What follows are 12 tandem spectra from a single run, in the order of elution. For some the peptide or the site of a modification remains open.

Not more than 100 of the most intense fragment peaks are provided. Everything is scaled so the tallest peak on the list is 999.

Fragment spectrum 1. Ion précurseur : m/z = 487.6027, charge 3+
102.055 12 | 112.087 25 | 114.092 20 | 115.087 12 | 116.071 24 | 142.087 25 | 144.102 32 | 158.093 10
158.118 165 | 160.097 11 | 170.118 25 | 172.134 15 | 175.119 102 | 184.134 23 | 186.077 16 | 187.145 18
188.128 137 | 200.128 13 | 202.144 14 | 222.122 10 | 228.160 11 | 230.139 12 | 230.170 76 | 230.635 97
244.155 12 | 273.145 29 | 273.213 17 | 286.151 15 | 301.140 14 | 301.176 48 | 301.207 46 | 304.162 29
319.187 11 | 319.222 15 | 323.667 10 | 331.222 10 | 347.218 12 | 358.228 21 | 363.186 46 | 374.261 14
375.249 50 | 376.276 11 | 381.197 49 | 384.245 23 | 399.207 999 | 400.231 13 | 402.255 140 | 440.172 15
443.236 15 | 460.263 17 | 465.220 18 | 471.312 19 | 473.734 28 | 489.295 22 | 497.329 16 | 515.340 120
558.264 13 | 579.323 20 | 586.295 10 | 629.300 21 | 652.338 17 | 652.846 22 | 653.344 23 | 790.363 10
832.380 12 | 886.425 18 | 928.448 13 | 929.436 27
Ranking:
1. [TMT6plex]-TALEQ[Deamidated]VERER: 95%
Bond coverage: 6 of 9
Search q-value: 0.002
From protein: Centrosome-associated protein CEP250 (Cep250, Q60952)
Fragment annotation:
ion	m/z
imm(E)	102.055
imm(R-NH3)	112.087
y1-NH3	158.093
y1	175.119
y3-NH3++	222.122
cleaved tag	230.170
y3++	230.635
y2-H2O	286.151
y2	304.162
b1	331.222
a2	374.261
b2-H2O	384.245
b2	402.255
y3-NH3	443.236
y3	460.263
y7-NH3++	465.220
y7++	473.734
b3-H2O	497.329
b3	515.340
b8++	579.323
y7-H2O	928.448
y7-NH3	929.436

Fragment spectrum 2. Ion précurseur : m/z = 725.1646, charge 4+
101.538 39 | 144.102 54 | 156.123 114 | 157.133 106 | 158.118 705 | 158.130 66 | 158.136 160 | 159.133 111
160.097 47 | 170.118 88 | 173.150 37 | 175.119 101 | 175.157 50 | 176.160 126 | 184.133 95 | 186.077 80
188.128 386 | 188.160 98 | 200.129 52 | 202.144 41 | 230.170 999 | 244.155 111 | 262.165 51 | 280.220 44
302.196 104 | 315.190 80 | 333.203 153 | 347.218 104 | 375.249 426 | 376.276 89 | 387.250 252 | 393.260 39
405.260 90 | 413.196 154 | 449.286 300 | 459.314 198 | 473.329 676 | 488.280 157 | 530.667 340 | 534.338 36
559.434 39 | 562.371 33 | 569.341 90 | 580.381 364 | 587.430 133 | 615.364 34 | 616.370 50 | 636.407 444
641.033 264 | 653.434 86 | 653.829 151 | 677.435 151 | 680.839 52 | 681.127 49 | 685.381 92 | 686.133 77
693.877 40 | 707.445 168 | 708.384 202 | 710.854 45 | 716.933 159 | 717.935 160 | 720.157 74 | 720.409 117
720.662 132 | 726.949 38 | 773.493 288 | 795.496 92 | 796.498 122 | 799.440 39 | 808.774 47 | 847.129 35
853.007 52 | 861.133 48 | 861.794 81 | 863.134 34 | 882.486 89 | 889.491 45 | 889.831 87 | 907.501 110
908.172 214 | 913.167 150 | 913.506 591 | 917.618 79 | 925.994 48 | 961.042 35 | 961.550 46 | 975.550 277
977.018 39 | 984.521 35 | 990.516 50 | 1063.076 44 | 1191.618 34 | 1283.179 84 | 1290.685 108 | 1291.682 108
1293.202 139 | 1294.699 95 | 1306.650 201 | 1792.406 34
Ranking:
1. [TMT6plex]-K[TMT6plex]ADSDSEDK[TMT6plex]GEESK[TMT6plex]PK[TMT6plex] isolated at M+2: 99%
Bond coverage: 8 of 15
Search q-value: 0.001
From protein: Chromobox protein homolog 1 (Cbx1, P83917)
Fragment annotation:
ion	m/z
cleaved tag	230.170
y1	376.276
b3++	387.250
y4++	459.314
y2	473.329
b5++	488.280
y8+++	530.667
a1	559.434
b1	587.430
y11+++	641.033
b8++	653.829
y13+++	708.384
prec-H2O++++	720.157
prec-NH3++++	720.409
prec-NH3++++ isotope	720.662
b3	773.493
y8++	795.496
y9++	853.007
y4	917.618
y11++	961.042
y11++ isotope	961.550
b5	975.550
b7	1191.618
b8	1306.650

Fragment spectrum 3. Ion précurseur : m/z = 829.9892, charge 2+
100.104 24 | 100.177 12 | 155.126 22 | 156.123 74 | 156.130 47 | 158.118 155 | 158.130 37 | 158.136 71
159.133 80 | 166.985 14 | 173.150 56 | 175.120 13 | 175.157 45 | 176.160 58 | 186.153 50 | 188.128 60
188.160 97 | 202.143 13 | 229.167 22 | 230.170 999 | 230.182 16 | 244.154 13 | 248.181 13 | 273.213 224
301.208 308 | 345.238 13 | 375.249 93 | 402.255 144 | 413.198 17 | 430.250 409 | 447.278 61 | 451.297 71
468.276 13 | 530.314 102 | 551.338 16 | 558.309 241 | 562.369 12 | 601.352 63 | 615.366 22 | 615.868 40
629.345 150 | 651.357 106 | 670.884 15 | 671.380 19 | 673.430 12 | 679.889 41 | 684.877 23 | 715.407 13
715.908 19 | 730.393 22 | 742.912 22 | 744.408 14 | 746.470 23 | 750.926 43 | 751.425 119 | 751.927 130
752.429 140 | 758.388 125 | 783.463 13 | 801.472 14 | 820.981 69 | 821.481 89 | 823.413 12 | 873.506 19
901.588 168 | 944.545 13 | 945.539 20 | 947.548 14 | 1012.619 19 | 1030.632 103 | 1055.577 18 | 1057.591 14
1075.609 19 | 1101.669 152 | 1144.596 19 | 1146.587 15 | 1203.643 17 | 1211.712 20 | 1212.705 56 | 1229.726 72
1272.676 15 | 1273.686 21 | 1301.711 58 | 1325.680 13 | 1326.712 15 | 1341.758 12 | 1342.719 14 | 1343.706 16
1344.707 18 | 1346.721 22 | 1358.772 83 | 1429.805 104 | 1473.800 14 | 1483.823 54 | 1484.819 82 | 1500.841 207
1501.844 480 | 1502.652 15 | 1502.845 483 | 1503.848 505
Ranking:
1. [TMT6plex]-AEQAEAD[Dehydrated]K[TMT6plex]K[TMT6plex]: 90%
Bond coverage: 5 of 8
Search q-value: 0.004
Fragment annotation:
ion	m/z
cleaved tag	230.170
a1	273.213
b1	301.208
a2	402.255
b2	430.250
y4++	451.297
a3	530.314
y6++	551.338
b3	558.309
a4	601.352
y7++	615.366
b4	629.345
y8-H2O++	670.884
y8-NH3++	671.380
y8++	679.889
a5	730.393
b5	758.388
prec-H2O++	820.981
prec-NH3++	821.481
y4	901.588
y5-H2O	1012.619
y5	1030.632
y6	1101.669
y7-H2O	1211.712
y7-NH3	1212.705
y7	1229.726
y8	1358.772

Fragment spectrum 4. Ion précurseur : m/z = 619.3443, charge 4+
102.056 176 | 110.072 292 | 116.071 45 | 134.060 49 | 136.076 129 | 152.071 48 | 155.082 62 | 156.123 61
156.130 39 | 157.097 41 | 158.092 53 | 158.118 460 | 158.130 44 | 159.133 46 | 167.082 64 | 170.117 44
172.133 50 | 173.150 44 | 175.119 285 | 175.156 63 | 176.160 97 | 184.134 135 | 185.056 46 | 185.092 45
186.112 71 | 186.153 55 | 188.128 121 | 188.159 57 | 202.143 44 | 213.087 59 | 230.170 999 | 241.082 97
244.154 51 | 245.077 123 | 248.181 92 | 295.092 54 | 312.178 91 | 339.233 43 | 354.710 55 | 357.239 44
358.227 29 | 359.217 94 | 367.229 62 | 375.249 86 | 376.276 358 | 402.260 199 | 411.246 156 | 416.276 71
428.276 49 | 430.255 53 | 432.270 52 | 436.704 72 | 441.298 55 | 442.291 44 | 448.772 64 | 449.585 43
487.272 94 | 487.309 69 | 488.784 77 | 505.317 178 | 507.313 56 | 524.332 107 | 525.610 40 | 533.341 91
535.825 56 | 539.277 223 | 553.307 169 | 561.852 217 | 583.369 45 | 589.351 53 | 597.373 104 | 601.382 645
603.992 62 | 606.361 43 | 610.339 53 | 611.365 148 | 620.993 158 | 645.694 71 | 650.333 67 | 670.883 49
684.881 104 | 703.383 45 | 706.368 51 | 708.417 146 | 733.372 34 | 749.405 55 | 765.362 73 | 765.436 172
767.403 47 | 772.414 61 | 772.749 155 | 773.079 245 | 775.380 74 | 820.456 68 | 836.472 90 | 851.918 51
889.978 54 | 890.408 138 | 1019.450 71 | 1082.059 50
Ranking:
1. [TMT6plex]-HGDK[TMT6plex]LTEEERSDLEK[TMT6plex] isolated at M+1: 99%
Bond coverage: 8 of 14
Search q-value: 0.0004
From protein: Dystonin (Dst, Q91ZU6)
Fragment annotation:
ion	m/z
imm(E)	102.056
imm(H)	110.072
cleaved tag	230.170
y2-H2O++	244.154
a1	339.233
b1	367.229
y1	376.276
b4++	448.772
y2-H2O	487.309
y6++	488.784
y2	505.317
b3	539.277
y7++	553.307
y3-NH3	601.382
y12+++	645.694
b8++	684.881
b9++	749.405
y5	820.456

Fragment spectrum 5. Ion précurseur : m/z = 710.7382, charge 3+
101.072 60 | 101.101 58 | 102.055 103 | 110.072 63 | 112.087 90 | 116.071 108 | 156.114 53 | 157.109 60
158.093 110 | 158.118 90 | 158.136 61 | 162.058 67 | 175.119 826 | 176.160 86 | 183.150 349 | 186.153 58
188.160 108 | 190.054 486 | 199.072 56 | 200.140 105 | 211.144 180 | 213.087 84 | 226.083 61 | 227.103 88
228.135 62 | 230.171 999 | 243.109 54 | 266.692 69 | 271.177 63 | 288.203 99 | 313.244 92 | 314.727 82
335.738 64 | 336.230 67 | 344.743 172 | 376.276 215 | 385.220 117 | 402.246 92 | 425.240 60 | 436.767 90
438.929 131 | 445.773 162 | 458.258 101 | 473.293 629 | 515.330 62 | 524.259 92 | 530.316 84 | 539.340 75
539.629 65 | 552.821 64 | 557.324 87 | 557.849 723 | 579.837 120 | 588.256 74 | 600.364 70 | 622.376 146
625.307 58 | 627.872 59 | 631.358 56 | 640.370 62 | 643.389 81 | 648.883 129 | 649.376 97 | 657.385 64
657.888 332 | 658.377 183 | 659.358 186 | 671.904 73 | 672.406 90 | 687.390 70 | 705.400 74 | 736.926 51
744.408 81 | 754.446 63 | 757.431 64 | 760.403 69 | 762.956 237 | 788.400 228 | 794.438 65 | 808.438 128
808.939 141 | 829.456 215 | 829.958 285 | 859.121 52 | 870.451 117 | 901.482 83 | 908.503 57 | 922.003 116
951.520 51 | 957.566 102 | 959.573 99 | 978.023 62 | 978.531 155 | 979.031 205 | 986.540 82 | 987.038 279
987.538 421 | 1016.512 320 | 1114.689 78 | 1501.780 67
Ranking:
1. K[TMT6plex]DGEEIDK[TMT6plex]NQINIR: 95%
Bond coverage: 12 of 13
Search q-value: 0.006
From protein: Myosin-binding protein C, slow-type (Mybpc1, A0A571BEN1)
Fragment annotation:
ion	m/z
imm(Q)	101.072
imm(E)	102.055
imm(R-NH3)	112.087
y1-H2O	157.109
y1-NH3	158.093
y1	175.119
cleaved tag	230.171
y2-NH3	271.177
y2	288.203
y3-NH3	385.220
y3	402.246
b2	473.293
y4	515.330
b3	530.316
y7++	557.849
int K[TMT6plex]NQ	600.364
a4	631.358
y5	643.389
b4	659.358
y9++	671.904
y9++ isotope	672.406
b8++	687.390
b9++	744.408
y6	757.431
a5	760.403
b5	788.400
b10++	808.438
b10++ isotope	808.939
y12++	829.456
y12++ isotope	829.958
b6	901.482
b12++	922.003
b7	1016.512
y7	1114.689

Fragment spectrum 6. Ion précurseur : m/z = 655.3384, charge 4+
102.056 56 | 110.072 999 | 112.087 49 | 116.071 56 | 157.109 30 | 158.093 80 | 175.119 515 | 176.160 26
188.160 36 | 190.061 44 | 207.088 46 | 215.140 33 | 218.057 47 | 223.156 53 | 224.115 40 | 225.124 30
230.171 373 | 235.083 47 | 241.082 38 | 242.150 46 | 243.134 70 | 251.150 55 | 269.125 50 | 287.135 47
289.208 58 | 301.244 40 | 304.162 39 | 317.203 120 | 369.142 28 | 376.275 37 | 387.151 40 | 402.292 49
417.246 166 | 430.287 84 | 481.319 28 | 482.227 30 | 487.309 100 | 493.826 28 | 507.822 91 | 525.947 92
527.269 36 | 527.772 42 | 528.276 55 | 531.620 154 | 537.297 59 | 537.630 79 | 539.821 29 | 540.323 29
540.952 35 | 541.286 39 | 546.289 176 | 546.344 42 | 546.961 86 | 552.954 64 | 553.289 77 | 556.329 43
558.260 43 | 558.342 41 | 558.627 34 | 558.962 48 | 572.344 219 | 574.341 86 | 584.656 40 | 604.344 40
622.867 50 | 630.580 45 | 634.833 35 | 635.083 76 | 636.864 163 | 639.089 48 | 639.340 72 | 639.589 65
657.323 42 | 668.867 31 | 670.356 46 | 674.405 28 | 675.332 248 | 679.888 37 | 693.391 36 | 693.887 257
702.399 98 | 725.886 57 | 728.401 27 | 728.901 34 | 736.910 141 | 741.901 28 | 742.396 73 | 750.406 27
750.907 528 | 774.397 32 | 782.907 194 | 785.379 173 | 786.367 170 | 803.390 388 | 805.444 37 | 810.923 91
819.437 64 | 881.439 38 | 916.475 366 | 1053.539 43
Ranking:
1. [TMT6plex]-SLGSM[Oxidation]K[TMT6plex]EENNHLQEELER isolated at M+1: 99%
Bond coverage: 16 of 17
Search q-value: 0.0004
From protein: Thyroid hormone receptor interactor 11 (Trip11, B2RY51)
Fragment annotation:
ion	m/z
imm(E)	102.056
imm(H)	110.072
imm(R-NH3)	112.087
y1-H2O	157.109
y1-NH3	158.093
y1	175.119
int EL-CO	215.140
int HL-CO	223.156
int EL-H2O	225.124
cleaved tag	230.171
int LQ	242.150
int EL	243.134
int HL	251.150
y2-NH3	287.135
a1	289.208
y2	304.162
b1	317.203
int QEE-H2O	369.142
int QEE	387.151
a2	402.292
y3	417.246
b2	430.287
b3	487.309
y8++	527.269
y8++ isotope	527.772
y4-H2O	528.276
b6++	539.821
b6++ isotope	540.323
y4	546.289
a4	546.344
b4-H2O	556.329
b4	574.341
b7++	604.344
prec-CH4SO++++	639.089
prec-CH4SO++++ isotope	639.340
prec-CH4SO++++ 2nd isotope	639.589
y5-H2O	657.323
b8++	668.867
y5	675.332
b9++	725.886
b10-NH3++	774.397
b10++	782.907
y6-H2O	785.379
y6-NH3	786.367
y6	803.390
y7	916.475
y8	1053.539

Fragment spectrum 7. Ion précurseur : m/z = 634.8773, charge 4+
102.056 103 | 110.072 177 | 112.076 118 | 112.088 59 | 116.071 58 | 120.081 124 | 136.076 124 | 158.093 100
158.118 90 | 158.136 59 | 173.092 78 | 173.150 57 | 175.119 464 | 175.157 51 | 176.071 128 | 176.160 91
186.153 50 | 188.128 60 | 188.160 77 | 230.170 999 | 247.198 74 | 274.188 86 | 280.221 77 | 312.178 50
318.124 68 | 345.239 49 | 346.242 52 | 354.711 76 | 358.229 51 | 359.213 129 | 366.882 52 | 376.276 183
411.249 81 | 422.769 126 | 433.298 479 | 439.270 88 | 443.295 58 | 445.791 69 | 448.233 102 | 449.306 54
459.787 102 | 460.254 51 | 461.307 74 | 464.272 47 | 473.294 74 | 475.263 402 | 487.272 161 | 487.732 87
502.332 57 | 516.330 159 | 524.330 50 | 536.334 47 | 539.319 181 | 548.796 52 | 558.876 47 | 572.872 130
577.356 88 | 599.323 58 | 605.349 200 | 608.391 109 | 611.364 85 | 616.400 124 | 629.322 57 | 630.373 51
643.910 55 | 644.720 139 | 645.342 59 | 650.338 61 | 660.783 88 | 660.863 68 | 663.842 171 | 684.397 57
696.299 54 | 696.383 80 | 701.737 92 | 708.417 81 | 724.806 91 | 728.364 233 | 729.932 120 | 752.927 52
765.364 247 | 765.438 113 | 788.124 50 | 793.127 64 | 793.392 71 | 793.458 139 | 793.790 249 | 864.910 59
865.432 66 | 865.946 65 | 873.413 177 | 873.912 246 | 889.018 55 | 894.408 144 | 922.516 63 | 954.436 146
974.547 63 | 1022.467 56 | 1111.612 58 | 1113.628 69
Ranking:
1. [TMT6plex]-ETK[TMT6plex]TLLAAGDK[TMT6plex]DGDGK[TMT6plex] isolated at M+1: 99%
Bond coverage: 10 of 15
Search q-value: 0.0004
From protein: Parvalbumin alpha (Pvalb, P32848)
Fragment annotation:
ion	m/z
imm(E)	102.056
cleaved tag	230.170
b1	359.213
y1	376.276
y2	433.298
b4++	459.787
b5++	516.330
y6++	539.319
b6++	572.872
y4	605.349
b7++	608.391
prec-NH3++++	630.373
b8++	643.910
y9++	660.863
y10++	696.383
b14+++	701.737
b10++	729.932
y11++	752.927

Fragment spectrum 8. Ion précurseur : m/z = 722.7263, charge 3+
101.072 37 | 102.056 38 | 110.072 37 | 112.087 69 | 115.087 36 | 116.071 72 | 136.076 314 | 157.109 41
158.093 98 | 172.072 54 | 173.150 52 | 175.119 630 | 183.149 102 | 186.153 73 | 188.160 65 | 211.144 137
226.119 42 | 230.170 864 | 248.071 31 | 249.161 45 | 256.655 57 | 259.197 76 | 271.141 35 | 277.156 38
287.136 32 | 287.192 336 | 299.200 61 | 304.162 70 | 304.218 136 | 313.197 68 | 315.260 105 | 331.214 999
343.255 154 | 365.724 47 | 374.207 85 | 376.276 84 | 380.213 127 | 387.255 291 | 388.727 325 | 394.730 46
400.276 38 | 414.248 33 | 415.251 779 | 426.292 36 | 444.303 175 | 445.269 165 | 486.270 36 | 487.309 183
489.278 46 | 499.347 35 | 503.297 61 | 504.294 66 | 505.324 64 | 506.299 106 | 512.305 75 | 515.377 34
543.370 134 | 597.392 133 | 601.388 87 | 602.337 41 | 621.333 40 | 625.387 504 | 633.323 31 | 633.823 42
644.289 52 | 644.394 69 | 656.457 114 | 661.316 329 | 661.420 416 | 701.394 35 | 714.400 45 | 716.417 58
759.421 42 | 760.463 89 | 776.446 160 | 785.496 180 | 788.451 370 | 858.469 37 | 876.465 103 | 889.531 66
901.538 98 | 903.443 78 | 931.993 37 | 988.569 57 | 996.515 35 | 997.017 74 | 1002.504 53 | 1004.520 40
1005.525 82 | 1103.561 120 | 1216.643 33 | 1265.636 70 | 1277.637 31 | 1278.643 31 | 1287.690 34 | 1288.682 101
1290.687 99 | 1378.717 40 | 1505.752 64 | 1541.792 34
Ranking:
1. [TMT6plex]-GQPLYLSC[Carbamidomethyl]ELN[Deamidated]K[TMT6plex]ER: 99%
Bond coverage: 12 of 13
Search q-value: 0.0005
From protein: Titin (Ttn, A2ASS6)
Fragment annotation:
ion	m/z
imm(Q)	101.072
imm(E)	102.056
imm(R-NH3)	112.087
imm(Y)	136.076
y1-H2O	157.109
y1-NH3	158.093
y1	175.119
int PL-CO	183.149
int PL	211.144
int QP	226.119
cleaved tag	230.170
int SC[Carbamidomethyl]	248.071
int LY-CO	249.161
a1	259.197
int LY	277.156
y2-NH3	287.136
b1	287.192
y2	304.162
y3++	331.214
int PLY	374.207
y4-NH3++	380.213
a2	387.255
y4++	388.727
b2	415.251
y5++	445.269
int K[TMT6plex]E	487.309
b3	512.305
a4	597.392
int N[Deamidated]K[TMT6plex]E	602.337
b4	625.387
y8++	633.323
y8++ isotope	633.823
y3-NH3	644.394
y3	661.420
y4-NH3	759.421
y4	776.446
b5	788.451
y12++	876.465
y5	889.531
b6	901.538
b7	988.569
y8	1265.636
b9	1277.637
b9 isotope	1278.643
y9	1378.717
b11	1505.752
y10	1541.792

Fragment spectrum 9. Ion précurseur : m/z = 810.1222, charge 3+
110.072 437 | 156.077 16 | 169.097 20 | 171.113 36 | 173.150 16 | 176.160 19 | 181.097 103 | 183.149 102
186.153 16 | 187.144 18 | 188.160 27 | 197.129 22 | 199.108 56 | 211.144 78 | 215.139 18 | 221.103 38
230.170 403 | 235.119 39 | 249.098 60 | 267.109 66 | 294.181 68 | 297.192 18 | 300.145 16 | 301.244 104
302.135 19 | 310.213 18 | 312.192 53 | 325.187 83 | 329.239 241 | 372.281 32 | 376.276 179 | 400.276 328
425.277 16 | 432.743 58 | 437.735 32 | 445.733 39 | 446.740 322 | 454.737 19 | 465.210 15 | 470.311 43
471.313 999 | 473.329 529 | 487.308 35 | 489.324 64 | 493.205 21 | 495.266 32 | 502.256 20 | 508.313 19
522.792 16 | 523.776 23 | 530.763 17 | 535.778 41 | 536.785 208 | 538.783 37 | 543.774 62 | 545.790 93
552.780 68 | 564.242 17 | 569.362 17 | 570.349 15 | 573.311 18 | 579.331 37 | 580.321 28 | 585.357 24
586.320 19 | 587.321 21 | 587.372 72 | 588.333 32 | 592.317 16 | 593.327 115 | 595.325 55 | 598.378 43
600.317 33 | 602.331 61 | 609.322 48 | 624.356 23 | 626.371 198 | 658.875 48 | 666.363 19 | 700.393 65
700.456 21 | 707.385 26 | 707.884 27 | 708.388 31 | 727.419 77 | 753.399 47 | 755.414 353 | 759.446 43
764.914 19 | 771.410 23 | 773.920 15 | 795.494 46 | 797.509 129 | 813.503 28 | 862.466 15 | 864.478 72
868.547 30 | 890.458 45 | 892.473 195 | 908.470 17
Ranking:
1. [TMT6plex]-VAPEEHPDLLTEAPLNPK[TMT6plex]: 75%
Fragment annotation:
ion	m/z
imm(H)	110.072
int AP	169.097
int PL-CO	183.149
int LT-CO	187.144
int LT-H2O	197.129
int PL	211.144
int LT	215.139
cleaved tag	230.170
int HP	235.119
int EH-H2O	249.098
int EH	267.109
a1	301.244
int TEA	302.135
int PLN	325.187
b1	329.239
a2	372.281
y1	376.276
b2	400.276
b6-H2O++	437.735
b6++	446.740
y2	473.329
int PEEH	493.205
b7++	495.266
b8-H2O++	543.774
b8++	552.780
y3-H2O	569.362
y3-NH3	570.349
y3	587.372
a4	598.378
b9-H2O++	600.317
b9++	609.322
b4	626.371
y4	700.456
b11-H2O++	707.385
b11-H2O++ isotope	707.884
b11-H2O++ 2nd isotope	708.388
a5	727.419
b5	755.414
y5	797.509
a6	864.478
y6	868.547
b6	892.473

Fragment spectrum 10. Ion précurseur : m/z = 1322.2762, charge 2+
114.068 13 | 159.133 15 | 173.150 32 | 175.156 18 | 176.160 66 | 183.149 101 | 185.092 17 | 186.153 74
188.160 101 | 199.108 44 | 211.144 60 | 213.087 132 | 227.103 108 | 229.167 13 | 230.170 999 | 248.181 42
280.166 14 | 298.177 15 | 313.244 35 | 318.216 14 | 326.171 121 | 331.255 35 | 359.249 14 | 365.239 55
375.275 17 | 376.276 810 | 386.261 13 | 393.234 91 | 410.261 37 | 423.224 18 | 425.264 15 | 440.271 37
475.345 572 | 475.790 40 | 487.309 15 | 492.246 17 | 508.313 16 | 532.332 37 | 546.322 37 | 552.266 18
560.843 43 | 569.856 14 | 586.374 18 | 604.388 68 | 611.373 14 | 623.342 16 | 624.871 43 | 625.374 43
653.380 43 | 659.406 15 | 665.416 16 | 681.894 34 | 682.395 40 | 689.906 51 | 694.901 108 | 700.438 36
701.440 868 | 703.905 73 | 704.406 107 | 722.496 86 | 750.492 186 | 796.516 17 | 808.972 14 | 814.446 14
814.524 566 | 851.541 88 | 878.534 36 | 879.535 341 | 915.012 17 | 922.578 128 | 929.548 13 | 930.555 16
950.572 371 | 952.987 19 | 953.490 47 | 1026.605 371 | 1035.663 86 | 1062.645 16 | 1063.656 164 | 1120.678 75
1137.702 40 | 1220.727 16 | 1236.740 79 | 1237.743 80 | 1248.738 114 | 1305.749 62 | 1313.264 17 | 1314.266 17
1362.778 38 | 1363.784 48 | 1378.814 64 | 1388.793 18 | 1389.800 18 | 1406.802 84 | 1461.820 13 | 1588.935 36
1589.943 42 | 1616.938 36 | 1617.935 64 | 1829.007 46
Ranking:
1. [TMT6plex]-YK[TMT6plex]EAIGQGTPIPDLPEVK[TMT6plex] isolated at M+1: 99%
Bond coverage: 16 of 17
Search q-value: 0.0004
Fragment annotation:
ion	m/z
int PI-CO	183.149
int PD-CO	185.092
int TP	199.108
int PI	211.144
int PD	213.087
int PE	227.103
cleaved tag	230.170
int IPD	326.171
y1-NH3	359.249
a1	365.239
y1	376.276
b1	393.234
int PIPD	423.224
y2	475.345
int K[TMT6plex]E	487.309
int PDLPE	552.266
y3-H2O	586.374
y3	604.388
b9-H2O++	694.901
y4	701.440
b9++	703.905
b9++ isotope	704.406
a2	722.496
b2	750.492
y5-H2O	796.516
b11++	808.972
y5	814.524
a3	851.541
b3	879.535
b13++	915.012
a4	922.578
y6	929.548
y6 isotope	930.555
b4	950.572
y7	1026.605
a5	1035.663
b5	1063.656
b6	1120.678
y9	1236.740
y9 isotope	1237.743
b7	1248.738
b8	1305.749
prec-NH3++	1313.264
a9	1378.814
b9-H2O	1388.793
b9-H2O isotope	1389.800
b9	1406.802
b11	1616.938
b11 isotope	1617.935
b13	1829.007

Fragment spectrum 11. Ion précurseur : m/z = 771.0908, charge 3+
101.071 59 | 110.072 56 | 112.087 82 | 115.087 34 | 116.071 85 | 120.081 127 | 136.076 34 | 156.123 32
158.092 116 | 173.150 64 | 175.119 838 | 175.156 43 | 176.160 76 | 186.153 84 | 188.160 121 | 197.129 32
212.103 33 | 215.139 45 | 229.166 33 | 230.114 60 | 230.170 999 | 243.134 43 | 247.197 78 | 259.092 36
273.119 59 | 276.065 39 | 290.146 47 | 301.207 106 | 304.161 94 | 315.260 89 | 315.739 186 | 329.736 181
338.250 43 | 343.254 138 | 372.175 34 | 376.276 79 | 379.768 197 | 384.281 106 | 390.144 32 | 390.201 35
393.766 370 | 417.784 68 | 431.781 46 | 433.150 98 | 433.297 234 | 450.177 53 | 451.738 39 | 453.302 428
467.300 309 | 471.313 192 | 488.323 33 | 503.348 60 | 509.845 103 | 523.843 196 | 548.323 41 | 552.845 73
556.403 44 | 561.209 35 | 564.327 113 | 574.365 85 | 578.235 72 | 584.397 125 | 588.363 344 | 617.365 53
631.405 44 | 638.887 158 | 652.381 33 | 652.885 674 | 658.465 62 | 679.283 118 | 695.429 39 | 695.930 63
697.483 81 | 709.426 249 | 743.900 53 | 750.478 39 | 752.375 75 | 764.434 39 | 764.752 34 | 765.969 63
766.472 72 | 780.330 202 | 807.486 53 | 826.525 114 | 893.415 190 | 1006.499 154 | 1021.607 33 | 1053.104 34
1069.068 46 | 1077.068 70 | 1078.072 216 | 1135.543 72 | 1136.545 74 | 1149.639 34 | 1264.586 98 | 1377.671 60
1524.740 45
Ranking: no peptide assigned

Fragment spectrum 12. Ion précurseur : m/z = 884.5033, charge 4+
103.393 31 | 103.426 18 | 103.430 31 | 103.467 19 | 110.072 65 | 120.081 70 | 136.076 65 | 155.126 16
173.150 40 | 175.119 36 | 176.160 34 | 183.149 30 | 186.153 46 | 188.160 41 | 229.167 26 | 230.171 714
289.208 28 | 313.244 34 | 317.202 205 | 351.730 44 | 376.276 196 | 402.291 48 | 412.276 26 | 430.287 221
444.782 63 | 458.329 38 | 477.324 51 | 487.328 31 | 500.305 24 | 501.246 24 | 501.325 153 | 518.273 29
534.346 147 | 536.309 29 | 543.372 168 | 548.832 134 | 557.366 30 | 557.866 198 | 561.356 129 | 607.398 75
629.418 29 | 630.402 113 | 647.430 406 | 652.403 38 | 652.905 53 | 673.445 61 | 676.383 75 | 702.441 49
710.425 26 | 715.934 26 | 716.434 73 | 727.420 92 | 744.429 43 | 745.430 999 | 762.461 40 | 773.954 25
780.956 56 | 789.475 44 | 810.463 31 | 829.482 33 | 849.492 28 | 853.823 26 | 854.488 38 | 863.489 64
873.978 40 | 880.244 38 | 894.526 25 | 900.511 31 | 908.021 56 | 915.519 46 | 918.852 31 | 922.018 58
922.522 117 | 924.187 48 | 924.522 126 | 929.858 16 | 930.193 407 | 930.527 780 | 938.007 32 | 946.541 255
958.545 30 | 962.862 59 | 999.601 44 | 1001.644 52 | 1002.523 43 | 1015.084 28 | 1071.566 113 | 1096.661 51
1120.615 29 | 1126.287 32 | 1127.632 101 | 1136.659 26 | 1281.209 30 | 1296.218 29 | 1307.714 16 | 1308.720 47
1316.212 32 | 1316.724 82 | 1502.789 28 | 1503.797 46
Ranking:
1. [TMT6plex]-SLLSDPTYRELIEQLQNK[TMT6plex]PSDLGTK[TMT6plex] isolated at M+2: 95%
Bond coverage: 17 of 24
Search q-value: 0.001
From protein: Stress-induced-phosphoprotein 1 (Stip1, Q60864)
Fragment annotation:
ion	m/z
imm(Y)	136.076
cleaved tag	230.171
a1	289.208
b1	317.202
y1	376.276
a2	402.291
b2-H2O	412.276
b2	430.287
y2	477.324
int PTYR	518.273
y3	534.346
b3	543.372
y4-H2O	629.418
b4	630.402
y4	647.430
y8++	652.403
y8++ isotope	652.905
b5-H2O	727.420
b5	745.430
y5	762.461
y6	849.492
b13++	873.978
b20+++	924.522
y20+++	930.193
y20+++ isotope	930.527
b14++	938.007
y7	946.541
y13++	958.545
b21+++	962.862
y14++	1015.084
y16-NH3++	1127.632

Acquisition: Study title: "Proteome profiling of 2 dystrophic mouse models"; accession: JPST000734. The sample originates from Mus musculus. Experimental condition: strain: C57BL/6 background; material: tibialis anterior muscle; health: mixed: healthy and Duchenne muscular dystrophy models; time: 16 weeks of age; multiplexed genotypes: wild type, mdx, mdx52 (3 mice each); fraction: IEF fraction 63. Digest: trypsin. Peptides were fragmented with HCD and the spectra were recorded on Q Exactive.